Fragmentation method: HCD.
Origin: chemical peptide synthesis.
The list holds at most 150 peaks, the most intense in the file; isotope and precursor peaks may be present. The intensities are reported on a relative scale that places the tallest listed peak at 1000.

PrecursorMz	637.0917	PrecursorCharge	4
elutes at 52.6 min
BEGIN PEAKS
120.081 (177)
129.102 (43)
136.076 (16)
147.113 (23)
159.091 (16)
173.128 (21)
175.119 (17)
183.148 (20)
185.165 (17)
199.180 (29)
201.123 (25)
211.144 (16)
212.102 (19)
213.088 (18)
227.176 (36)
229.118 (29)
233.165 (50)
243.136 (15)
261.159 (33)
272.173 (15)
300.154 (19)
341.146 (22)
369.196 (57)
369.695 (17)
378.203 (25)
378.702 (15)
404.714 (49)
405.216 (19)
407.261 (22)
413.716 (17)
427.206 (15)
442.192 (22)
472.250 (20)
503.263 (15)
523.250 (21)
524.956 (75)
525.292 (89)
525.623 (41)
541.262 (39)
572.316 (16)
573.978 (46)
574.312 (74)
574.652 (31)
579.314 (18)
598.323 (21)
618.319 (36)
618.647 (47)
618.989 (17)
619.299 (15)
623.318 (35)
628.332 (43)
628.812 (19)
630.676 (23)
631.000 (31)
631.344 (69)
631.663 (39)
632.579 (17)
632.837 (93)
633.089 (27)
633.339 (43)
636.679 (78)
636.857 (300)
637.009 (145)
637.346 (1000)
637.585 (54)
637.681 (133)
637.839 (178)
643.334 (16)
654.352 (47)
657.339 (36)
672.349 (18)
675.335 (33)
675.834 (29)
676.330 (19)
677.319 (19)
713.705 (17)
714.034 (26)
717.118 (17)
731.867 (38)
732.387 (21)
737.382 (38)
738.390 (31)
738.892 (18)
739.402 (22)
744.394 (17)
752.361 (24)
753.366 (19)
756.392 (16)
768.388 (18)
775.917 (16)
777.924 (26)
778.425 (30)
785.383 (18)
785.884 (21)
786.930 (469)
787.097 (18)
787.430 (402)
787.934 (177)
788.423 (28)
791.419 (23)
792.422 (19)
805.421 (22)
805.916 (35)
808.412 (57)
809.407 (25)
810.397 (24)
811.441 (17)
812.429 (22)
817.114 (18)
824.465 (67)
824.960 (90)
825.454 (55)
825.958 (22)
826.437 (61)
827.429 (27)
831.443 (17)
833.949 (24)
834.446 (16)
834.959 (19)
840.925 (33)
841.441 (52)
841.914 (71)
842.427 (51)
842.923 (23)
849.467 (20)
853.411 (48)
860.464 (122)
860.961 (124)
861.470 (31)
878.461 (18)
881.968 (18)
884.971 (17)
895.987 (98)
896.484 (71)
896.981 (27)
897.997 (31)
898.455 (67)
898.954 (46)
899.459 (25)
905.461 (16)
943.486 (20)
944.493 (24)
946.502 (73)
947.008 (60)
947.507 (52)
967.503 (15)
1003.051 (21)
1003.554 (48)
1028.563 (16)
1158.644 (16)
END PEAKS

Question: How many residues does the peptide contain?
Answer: It has 22 residues.

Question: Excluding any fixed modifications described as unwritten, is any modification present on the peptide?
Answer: Nope.

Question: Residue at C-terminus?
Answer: K = lysine.

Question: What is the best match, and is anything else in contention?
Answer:
- PNETVLTAFPYRPHSSLLDFLK | 99%

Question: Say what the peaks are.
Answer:
ion	m/z
y13 2+	786.930
y13 2+ isotope	787.430
imm. F	120.081
y13 2+ 2nd isotope	787.934
y14 2+ isotope	860.961
y14 2+	860.464
y15 2+	895.987
precursor-NH3 4+	632.837
y13 3+ isotope	525.292
y13 3+	524.956
y14 3+ isotope	574.312
y16 2+	946.502
y15 2+ isotope	896.484
y16 3+	631.344
b8	826.437
y16 2+ isotope	947.008
b8-H2O	808.412
y16 2+ 2nd isotope	947.507
int. FL-CO	233.165
y17 2+ isotope	1003.554
b6	654.352
y14 3+	573.978
precursor-NH3 4+ 2nd isotope	633.339
y1-H2O	129.102
y13 3+ 2nd isotope	525.623
b5	541.262
b7-H2O	737.382
int. LL	227.176
int. FL	261.159
b7-H2O isotope	738.390
y13-NH3 2+	778.425
int. LD	229.118
int. LL-CO	199.180
precursor-NH3 4+ isotope	633.089
y15 2+ 2nd isotope	896.981
y13-H2O 2+	777.924
b19 3+ isotope	714.034
int. TV	201.123
y1	147.113
b3	341.146
b14 2+	812.429
y3	407.261
b4	442.192
int. TV-CO	173.128
y17 2+	1003.051
b5-H2O	523.250
b2	212.102
precursor-H2O 4+	632.579
b19 3+	713.705
imm. Y	136.076
y20-H2O 2+	1158.644

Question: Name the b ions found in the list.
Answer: b2, b3, b4, b5, b6, b8, b14 and b19.

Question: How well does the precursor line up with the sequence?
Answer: The m/z should be 637.0917 in theory, so the error is 0.0 ppm.